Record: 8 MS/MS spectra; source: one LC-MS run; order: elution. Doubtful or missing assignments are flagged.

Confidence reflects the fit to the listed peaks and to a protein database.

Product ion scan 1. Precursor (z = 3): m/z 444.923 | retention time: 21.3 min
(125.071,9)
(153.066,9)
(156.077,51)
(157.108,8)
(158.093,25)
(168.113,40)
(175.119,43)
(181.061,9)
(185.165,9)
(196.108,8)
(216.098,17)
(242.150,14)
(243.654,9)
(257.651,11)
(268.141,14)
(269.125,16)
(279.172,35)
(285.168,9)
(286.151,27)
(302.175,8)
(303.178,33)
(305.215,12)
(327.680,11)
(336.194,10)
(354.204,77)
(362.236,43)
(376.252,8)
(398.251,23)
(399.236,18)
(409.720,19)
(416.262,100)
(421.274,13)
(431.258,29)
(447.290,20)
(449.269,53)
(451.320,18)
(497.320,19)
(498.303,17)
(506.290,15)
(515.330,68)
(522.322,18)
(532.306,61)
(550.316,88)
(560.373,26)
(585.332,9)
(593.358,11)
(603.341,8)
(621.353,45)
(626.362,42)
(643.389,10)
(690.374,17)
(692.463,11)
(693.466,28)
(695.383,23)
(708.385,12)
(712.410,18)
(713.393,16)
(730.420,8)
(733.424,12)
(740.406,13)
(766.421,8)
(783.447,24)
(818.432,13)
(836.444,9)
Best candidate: [TMTpro]-GSTAS[Dehydrated]QVLQR - 85% / another sequence or form - 15%
Fragment annotation:
(125.071,9) <?>
(153.066,9) <?>
(156.077,51) <?>
(157.108,8) <y1-H2O>
(158.093,25) <y1-NH3>
(168.113,40) <?>
(175.119,43) <y1>
(181.061,9) <?>
(185.165,9) <?>
(196.108,8) <?>
(216.098,17) <?>
(242.150,14) <int. LQ>
(243.654,9) <?>
(257.651,11) <?>
(268.141,14) <?>
(269.125,16) <int. AS[Dehydrated]Q>
(279.172,35) <?>
(285.168,9) <y2-H2O>
(286.151,27) <y2-NH3>
(302.175,8) <?>
(303.178,33) <y2>
(305.215,12) <cleaved tag>
(327.680,11) <?>
(336.194,10) <?>
(354.204,77) <?>
(362.236,43) <b1>
(376.252,8) <?>
(398.251,23) <y3-H2O>
(399.236,18) <y3-NH3>
(409.720,19) <?>
(416.262,100) <y3>
(421.274,13) <a2>
(431.258,29) <b2-H2O>
(447.290,20) <?>
(449.269,53) <b2>
(451.320,18) <?>
(497.320,19) <y4-H2O>
(498.303,17) <y4-NH3>
(506.290,15) <?>
(515.330,68) <y4>
(522.322,18) <a3>
(532.306,61) <b3-H2O>
(550.316,88) <b3>
(560.373,26) <?>
(585.332,9) <?>
(593.358,11) <a4>
(603.341,8) <b4-H2O>
(621.353,45) <b4>
(626.362,42) <y5-NH3>
(643.389,10) <y5>
(690.374,17) <b5>
(692.463,11) <?>
(693.466,28) <?>
(695.383,23) <y6-NH3>
(708.385,12) <?>
(712.410,18) <y6>
(713.393,16) <?>
(730.420,8) <?>
(733.424,12) <?>
(740.406,13) <?>
(766.421,8) <y7-NH3>
(783.447,24) <y7>
(818.432,13) <b6>
(836.444,9) <?>

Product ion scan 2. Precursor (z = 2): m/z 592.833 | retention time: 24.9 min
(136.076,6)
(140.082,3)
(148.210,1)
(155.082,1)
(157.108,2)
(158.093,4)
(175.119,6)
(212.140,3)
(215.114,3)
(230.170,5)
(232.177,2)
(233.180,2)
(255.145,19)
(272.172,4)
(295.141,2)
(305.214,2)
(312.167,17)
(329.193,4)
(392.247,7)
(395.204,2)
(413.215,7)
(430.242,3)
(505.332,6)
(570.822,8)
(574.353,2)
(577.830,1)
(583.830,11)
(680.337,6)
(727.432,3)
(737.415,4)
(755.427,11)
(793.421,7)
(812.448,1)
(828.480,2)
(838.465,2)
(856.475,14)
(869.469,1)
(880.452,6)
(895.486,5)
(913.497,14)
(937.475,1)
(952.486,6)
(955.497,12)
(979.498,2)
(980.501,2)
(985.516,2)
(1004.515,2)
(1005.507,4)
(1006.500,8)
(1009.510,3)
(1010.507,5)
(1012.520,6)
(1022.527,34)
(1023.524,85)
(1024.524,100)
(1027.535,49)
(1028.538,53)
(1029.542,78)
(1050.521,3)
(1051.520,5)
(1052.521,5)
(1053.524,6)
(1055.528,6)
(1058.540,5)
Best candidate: [TMTpro]-SISYTGPR - 99%
Fragment annotation:
(136.076,6) <Imm-Y>
(140.082,3) <?>
(148.210,1) <?>
(155.082,1) <?>
(157.108,2) <y1-H2O>
(158.093,4) <y1-NH3>
(175.119,6) <y1>
(212.140,3) <?>
(215.114,3) <?>
(230.170,5) <?>
(232.177,2) <?>
(233.180,2) <?>
(255.145,19) <y2-NH3>
(272.172,4) <y2>
(295.141,2) <?>
(305.214,2) <cleaved tag>
(312.167,17) <y3-NH3>
(329.193,4) <y3>
(392.247,7) <b1>
(395.204,2) <?>
(413.215,7) <y4-NH3>
(430.242,3) <y4>
(505.332,6) <b2>
(570.822,8) <?>
(574.353,2) <b3-H2O>
(577.830,1) <?>
(583.830,11) <precursor-H2O++>
(680.337,6) <y6>
(727.432,3) <a4>
(737.415,4) <b4-H2O>
(755.427,11) <b4>
(793.421,7) <y7>
(812.448,1) <?>
(828.480,2) <a5>
(838.465,2) <b5-H2O>
(856.475,14) <b5>
(869.469,1) <?>
(880.452,6) <?>
(895.486,5) <b6-H2O>
(913.497,14) <b6>
(937.475,1) <?>
(952.486,6) <?>
(955.497,12) <?>
(979.498,2) <?>
(980.501,2) <?>
(985.516,2) <?>
(1004.515,2) <?>
(1005.507,4) <?>
(1006.500,8) <?>
(1009.510,3) <?>
(1010.507,5) <?>
(1012.520,6) <?>
(1022.527,34) <?>
(1023.524,85) <?>
(1024.524,100) <?>
(1027.535,49) <?>
(1028.538,53) <?>
(1029.542,78) <?>
(1050.521,3) <?>
(1051.520,5) <?>
(1052.521,5) <?>
(1053.524,6) <?>
(1055.528,6) <?>
(1058.540,5) <?>

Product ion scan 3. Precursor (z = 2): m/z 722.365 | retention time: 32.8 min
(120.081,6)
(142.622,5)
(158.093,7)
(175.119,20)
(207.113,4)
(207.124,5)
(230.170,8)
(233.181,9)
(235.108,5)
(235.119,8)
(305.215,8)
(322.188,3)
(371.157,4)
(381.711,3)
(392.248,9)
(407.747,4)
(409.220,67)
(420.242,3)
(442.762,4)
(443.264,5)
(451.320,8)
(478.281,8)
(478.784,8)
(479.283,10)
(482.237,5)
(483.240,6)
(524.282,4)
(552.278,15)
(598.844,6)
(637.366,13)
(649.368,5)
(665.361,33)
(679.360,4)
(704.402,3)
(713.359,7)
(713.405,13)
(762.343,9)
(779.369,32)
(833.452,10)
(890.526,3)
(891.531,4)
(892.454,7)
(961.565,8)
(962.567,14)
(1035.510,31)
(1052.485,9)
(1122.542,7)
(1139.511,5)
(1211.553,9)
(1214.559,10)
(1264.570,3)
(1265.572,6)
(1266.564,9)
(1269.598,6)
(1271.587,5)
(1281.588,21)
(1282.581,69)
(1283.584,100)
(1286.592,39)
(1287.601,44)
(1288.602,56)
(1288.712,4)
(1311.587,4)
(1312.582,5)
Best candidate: [TMTpro]-SC[Carbamidomethyl]LPASDSFR - 99%
Fragment annotation:
(120.081,6) <Imm-F>
(142.622,5) <?>
(158.093,7) <y1-NH3>
(175.119,20) <y1>
(207.113,4) <?>
(207.124,5) <?>
(230.170,8) <?>
(233.181,9) <?>
(235.108,5) <?>
(235.119,8) <?>
(305.215,8) <cleaved tag>
(322.188,3) <y2>
(371.157,4) <int. PASD>
(381.711,3) <?>
(392.248,9) <b1>
(407.747,4) <?>
(409.220,67) <y3>
(420.242,3) <?>
(442.762,4) <?>
(443.264,5) <?>
(451.320,8) <?>
(478.281,8) <?>
(478.784,8) <?>
(479.283,10) <?>
(482.237,5) <?>
(483.240,6) <?>
(524.282,4) <a2>
(552.278,15) <b2>
(598.844,6) <?>
(637.366,13) <a3>
(649.368,5) <?>
(665.361,33) <b3>
(679.360,4) <?>
(704.402,3) <?>
(713.359,7) <precursor-H2O++>
(713.405,13) <?>
(762.343,9) <y7-NH3>
(779.369,32) <y7>
(833.452,10) <b5>
(890.526,3) <?>
(891.531,4) <?>
(892.454,7) <y8>
(961.565,8) <?>
(962.567,14) <?>
(1035.510,31) <b7>
(1052.485,9) <y9>
(1122.542,7) <b8>
(1139.511,5) <?>
(1211.553,9) <?>
(1214.559,10) <?>
(1264.570,3) <?>
(1265.572,6) <?>
(1266.564,9) <?>
(1269.598,6) <?>
(1271.587,5) <?>
(1281.588,21) <?>
(1282.581,69) <?>
(1283.584,100) <?>
(1286.592,39) <?>
(1287.601,44) <?>
(1288.602,56) <?>
(1288.712,4) <?>
(1311.587,4) <?>
(1312.582,5) <?>

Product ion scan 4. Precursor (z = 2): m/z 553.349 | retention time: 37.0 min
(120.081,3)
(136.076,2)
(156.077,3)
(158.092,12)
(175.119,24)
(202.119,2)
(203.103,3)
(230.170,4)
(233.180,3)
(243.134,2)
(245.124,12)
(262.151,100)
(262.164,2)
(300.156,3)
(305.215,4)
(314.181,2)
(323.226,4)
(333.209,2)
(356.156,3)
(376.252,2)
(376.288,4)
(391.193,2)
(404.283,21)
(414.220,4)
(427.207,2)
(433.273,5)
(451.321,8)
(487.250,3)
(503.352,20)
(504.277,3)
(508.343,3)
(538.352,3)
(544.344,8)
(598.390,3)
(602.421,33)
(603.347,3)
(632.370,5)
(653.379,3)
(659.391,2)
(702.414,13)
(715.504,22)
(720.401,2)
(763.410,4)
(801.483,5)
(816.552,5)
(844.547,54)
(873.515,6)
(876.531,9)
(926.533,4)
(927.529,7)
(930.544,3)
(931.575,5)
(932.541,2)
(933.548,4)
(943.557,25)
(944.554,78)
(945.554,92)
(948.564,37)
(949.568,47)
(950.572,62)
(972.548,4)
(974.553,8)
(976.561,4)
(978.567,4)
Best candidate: [TMTpro]-VVVLESR - 50% / [TMTpro]-VVVIESR - 50%
Fragment annotation for the leading candidate:
(120.081,3) <?>
(136.076,2) <?>
(156.077,3) <?>
(158.092,12) <y1-NH3>
(175.119,24) <y1>
(202.119,2) <?>
(203.103,3) <?>
(230.170,4) <?>
(233.180,3) <?>
(243.134,2) <int. LE>
(245.124,12) <y2-NH3>
(262.151,100) <y2>
(262.164,2) <?>
(300.156,3) <?>
(305.215,4) <cleaved tag>
(314.181,2) <?>
(323.226,4) <?>
(333.209,2) <?>
(356.156,3) <?>
(376.252,2) <?>
(376.288,4) <a1>
(391.193,2) <y3>
(404.283,21) <b1>
(414.220,4) <?>
(427.207,2) <?>
(433.273,5) <?>
(451.321,8) <?>
(487.250,3) <y4-NH3>
(503.352,20) <b2>
(504.277,3) <y4>
(508.343,3) <?>
(538.352,3) <?>
(544.344,8) <precursor-H2O++>
(598.390,3) <?>
(602.421,33) <b3>
(603.347,3) <y5>
(632.370,5) <?>
(653.379,3) <?>
(659.391,2) <?>
(702.414,13) <y6>
(715.504,22) <b4>
(720.401,2) <?>
(763.410,4) <?>
(801.483,5) <?>
(816.552,5) <a5>
(844.547,54) <b5>
(873.515,6) <?>
(876.531,9) <?>
(926.533,4) <?>
(927.529,7) <?>
(930.544,3) <?>
(931.575,5) <b6>
(932.541,2) <?>
(933.548,4) <?>
(943.557,25) <?>
(944.554,78) <?>
(945.554,92) <?>
(948.564,37) <?>
(949.568,47) <?>
(950.572,62) <?>
(972.548,4) <?>
(974.553,8) <?>
(976.561,4) <?>
(978.567,4) <?>

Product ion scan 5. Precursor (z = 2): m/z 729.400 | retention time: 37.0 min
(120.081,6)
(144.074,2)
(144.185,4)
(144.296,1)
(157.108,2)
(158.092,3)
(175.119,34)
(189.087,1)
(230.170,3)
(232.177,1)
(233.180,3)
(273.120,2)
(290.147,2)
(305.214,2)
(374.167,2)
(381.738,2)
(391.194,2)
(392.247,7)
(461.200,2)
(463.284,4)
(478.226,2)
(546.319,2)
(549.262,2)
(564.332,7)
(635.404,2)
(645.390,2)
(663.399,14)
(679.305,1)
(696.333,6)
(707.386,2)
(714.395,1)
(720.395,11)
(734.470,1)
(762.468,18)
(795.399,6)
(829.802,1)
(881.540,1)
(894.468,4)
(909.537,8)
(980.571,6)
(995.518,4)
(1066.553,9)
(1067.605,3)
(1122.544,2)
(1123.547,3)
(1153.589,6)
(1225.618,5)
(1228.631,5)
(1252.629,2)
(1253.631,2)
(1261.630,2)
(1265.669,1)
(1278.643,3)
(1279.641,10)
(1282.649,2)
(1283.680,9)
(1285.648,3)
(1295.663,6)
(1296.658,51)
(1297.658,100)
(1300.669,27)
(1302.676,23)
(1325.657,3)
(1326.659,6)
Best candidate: [TMTpro]-SATVVFASTDR - 99%
Fragment annotation:
(120.081,6) <Imm-F>
(144.074,2) <?>
(144.185,4) <?>
(144.296,1) <?>
(157.108,2) <y1-H2O>
(158.092,3) <y1-NH3>
(175.119,34) <y1>
(189.087,1) <?>
(230.170,3) <?>
(232.177,1) <?>
(233.180,3) <?>
(273.120,2) <y2-NH3>
(290.147,2) <y2>
(305.214,2) <cleaved tag>
(374.167,2) <y3-NH3>
(381.738,2) <?>
(391.194,2) <y3>
(392.247,7) <b1>
(461.200,2) <y4-NH3>
(463.284,4) <b2>
(478.226,2) <y4>
(546.319,2) <b3-H2O>
(549.262,2) <y5>
(564.332,7) <b3>
(635.404,2) <a4>
(645.390,2) <b4-H2O>
(663.399,14) <b4>
(679.305,1) <y6-NH3>
(696.333,6) <y6>
(707.386,2) <?>
(714.395,1) <?>
(720.395,11) <precursor-H2O++>
(734.470,1) <a5>
(762.468,18) <b5>
(795.399,6) <y7>
(829.802,1) <?>
(881.540,1) <a6>
(894.468,4) <y8>
(909.537,8) <b6>
(980.571,6) <b7>
(995.518,4) <y9>
(1066.553,9) <y10>
(1067.605,3) <b8>
(1122.544,2) <?>
(1123.547,3) <?>
(1153.589,6) <?>
(1225.618,5) <?>
(1228.631,5) <?>
(1252.629,2) <?>
(1253.631,2) <?>
(1261.630,2) <?>
(1265.669,1) <b10-H2O>
(1278.643,3) <?>
(1279.641,10) <?>
(1282.649,2) <?>
(1283.680,9) <b10>
(1285.648,3) <?>
(1295.663,6) <?>
(1296.658,51) <?>
(1297.658,100) <?>
(1300.669,27) <?>
(1302.676,23) <?>
(1325.657,3) <?>
(1326.659,6) <?>

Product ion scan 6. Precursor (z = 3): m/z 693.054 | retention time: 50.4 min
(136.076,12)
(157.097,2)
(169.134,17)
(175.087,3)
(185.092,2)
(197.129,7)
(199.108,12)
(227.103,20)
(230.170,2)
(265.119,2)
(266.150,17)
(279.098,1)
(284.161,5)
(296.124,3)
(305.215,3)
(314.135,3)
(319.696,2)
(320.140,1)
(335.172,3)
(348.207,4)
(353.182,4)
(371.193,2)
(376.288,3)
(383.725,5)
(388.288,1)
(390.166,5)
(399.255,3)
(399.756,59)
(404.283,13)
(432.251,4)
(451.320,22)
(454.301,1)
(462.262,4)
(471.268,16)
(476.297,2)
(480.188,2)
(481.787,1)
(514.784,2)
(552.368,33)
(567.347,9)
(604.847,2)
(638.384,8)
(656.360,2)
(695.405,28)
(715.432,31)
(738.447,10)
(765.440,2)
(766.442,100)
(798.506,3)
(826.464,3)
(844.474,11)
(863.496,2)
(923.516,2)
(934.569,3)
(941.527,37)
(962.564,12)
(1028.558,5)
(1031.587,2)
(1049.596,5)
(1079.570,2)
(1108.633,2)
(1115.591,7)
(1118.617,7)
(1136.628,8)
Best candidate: [TMTpro]-VYAGAPVSSPEYTK[TMTpro] - 99%
Fragment annotation:
(136.076,12) <Imm-Y>
(157.097,2) <int. SP-CO>
(169.134,17) <int. PV-CO>
(175.087,3) <?>
(185.092,2) <int. SP>
(197.129,7) <int. PV>
(199.108,12) <int. PE-CO>
(227.103,20) <int. PE>
(230.170,2) <?>
(265.119,2) <int. YT>
(266.150,17) <int. PVS-H2O>
(279.098,1) <?>
(284.161,5) <int. PVS>
(296.124,3) <int. SPE-H2O>
(305.215,3) <cleaved tag>
(314.135,3) <int. SPE>
(319.696,2) <?>
(320.140,1) <?>
(335.172,3) <?>
(348.207,4) <?>
(353.182,4) <?>
(371.193,2) <int. PVSS>
(376.288,3) <a1>
(383.725,5) <?>
(388.288,1) <?>
(390.166,5) <int. PEY>
(399.255,3) <?>
(399.756,59) <?>
(404.283,13) <b1>
(432.251,4) <?>
(451.320,22) <y1>
(454.301,1) <?>
(462.262,4) <y5-H2O++>
(471.268,16) <y5++>
(476.297,2) <?>
(480.188,2) <?>
(481.787,1) <?>
(514.784,2) <y6++>
(552.368,33) <y2>
(567.347,9) <b2>
(604.847,2) <?>
(638.384,8) <b3>
(656.360,2) <y9++>
(695.405,28) <b4>
(715.432,31) <y3>
(738.447,10) <a5>
(765.440,2) <?>
(766.442,100) <b5>
(798.506,3) <?>
(826.464,3) <y4-H2O>
(844.474,11) <y4>
(863.496,2) <b6>
(923.516,2) <y5-H2O>
(934.569,3) <a7>
(941.527,37) <y5>
(962.564,12) <b7>
(1028.558,5) <y6>
(1031.587,2) <b8-H2O>
(1049.596,5) <b8>
(1079.570,2) <?>
(1108.633,2) <a9>
(1115.591,7) <y7>
(1118.617,7) <b9-H2O>
(1136.628,8) <b9>

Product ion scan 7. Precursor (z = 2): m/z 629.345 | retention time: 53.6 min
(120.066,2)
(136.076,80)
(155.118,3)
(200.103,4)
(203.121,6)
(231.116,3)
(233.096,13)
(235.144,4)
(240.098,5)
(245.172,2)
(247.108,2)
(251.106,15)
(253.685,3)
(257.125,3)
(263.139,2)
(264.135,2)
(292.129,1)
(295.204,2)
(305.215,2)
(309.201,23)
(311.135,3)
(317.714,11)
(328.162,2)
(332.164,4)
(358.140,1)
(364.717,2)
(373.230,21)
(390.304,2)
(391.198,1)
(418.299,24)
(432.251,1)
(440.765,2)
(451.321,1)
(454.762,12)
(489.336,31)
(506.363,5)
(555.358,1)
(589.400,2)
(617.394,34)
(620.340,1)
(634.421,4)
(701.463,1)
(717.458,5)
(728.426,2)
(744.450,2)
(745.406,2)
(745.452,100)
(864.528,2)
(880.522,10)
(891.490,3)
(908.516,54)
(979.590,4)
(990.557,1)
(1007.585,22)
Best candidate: [TMTpro]-LAQQYVMT - 99%
Fragment annotation:
(120.066,2) <y1>
(136.076,80) <Imm-Y>
(155.118,3) <?>
(200.103,4) <int. AQ>
(203.121,6) <int. VM-CO>
(231.116,3) <int. VM>
(233.096,13) <y2-H2O>
(235.144,4) <int. YV-CO>
(240.098,5) <?>
(245.172,2) <?>
(247.108,2) <?>
(251.106,15) <y2>
(253.685,3) <?>
(257.125,3) <int. QQ>
(263.139,2) <int. YV>
(264.135,2) <int. QY-CO>
(292.129,1) <int. QY>
(295.204,2) <?>
(305.215,2) <cleaved tag>
(309.201,23) <?>
(311.135,3) <?>
(317.714,11) <?>
(328.162,2) <int. AQQ>
(332.164,4) <y3-H2O>
(358.140,1) <?>
(364.717,2) <?>
(373.230,21) <?>
(390.304,2) <a1>
(391.198,1) <int. QYV>
(418.299,24) <b1>
(432.251,1) <?>
(440.765,2) <?>
(451.321,1) <?>
(454.762,12) <?>
(489.336,31) <b2>
(506.363,5) <?>
(555.358,1) <?>
(589.400,2) <a3>
(617.394,34) <b3>
(620.340,1) <precursor-H2O++>
(634.421,4) <?>
(701.463,1) <?>
(717.458,5) <a4>
(728.426,2) <b4-NH3>
(744.450,2) <?>
(745.406,2) <?>
(745.452,100) <b4>
(864.528,2) <?>
(880.522,10) <a5>
(891.490,3) <b5-NH3>
(908.516,54) <b5>
(979.590,4) <a6>
(990.557,1) <b6-NH3>
(1007.585,22) <b6>

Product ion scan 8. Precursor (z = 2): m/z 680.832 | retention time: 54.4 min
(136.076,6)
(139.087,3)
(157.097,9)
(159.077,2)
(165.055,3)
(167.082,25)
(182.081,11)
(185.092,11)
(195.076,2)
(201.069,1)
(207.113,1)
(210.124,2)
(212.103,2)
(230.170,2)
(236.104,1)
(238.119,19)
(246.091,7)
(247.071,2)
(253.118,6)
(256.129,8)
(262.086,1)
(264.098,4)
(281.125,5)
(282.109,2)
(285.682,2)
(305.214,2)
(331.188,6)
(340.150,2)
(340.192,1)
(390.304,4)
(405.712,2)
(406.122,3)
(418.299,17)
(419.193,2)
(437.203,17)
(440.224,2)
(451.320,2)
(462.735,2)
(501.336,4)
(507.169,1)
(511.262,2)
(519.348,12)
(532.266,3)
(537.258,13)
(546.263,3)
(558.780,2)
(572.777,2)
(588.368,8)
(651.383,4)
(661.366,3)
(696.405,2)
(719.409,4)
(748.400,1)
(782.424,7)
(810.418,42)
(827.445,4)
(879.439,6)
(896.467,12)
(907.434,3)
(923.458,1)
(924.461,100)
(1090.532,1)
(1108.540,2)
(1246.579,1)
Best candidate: [TMTpro]-ITC[Carbamidomethyl]MNPSAY - 99%
Fragment annotation:
(136.076,6) <Imm-Y>
(139.087,3) <?>
(157.097,9) <int. PS-CO>
(159.077,2) <int. SA>
(165.055,3) <?>
(167.082,25) <int. PS-H2O>
(182.081,11) <y1>
(185.092,11) <int. PS>
(195.076,2) <?>
(201.069,1) <?>
(207.113,1) <?>
(210.124,2) <?>
(212.103,2) <int. NP>
(230.170,2) <?>
(236.104,1) <?>
(238.119,19) <int. PSA-H2O>
(246.091,7) <int. MN>
(247.071,2) <?>
(253.118,6) <y2>
(256.129,8) <int. PSA>
(262.086,1) <int. TC[Carbamidomethyl]>
(264.098,4) <?>
(281.125,5) <?>
(282.109,2) <?>
(285.682,2) <?>
(305.214,2) <cleaved tag>
(331.188,6) <?>
(340.150,2) <y3>
(340.192,1) <?>
(390.304,4) <a1>
(405.712,2) <?>
(406.122,3) <int. C[Carbamidomethyl]MN>
(418.299,17) <b1>
(419.193,2) <y4-H2O>
(437.203,17) <y4>
(440.224,2) <?>
(451.320,2) <?>
(462.735,2) <?>
(501.336,4) <b2-H2O>
(507.169,1) <int. TC[Carbamidomethyl]MN>
(511.262,2) <?>
(519.348,12) <b2>
(532.266,3) <?>
(537.258,13) <?>
(546.263,3) <?>
(558.780,2) <?>
(572.777,2) <?>
(588.368,8) <?>
(651.383,4) <a3>
(661.366,3) <b3-H2O>
(696.405,2) <?>
(719.409,4) <?>
(748.400,1) <?>
(782.424,7) <a4>
(810.418,42) <b4>
(827.445,4) <?>
(879.439,6) <?>
(896.467,12) <a5>
(907.434,3) <b5-NH3>
(923.458,1) <?>
(924.461,100) <b5>
(1090.532,1) <b7-H2O>
(1108.540,2) <b7>
(1246.579,1) <?>

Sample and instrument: Origin (species): Mus musculus. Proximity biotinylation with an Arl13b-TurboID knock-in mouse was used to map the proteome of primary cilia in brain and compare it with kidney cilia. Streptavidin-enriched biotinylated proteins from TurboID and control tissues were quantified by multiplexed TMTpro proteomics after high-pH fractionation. Conditions of this sample: extract: streptavidin-enriched biotinylated proteins; fraction: fraction 6. Digestion enzyme: trypsin. The experiment used HCD for fragmentation.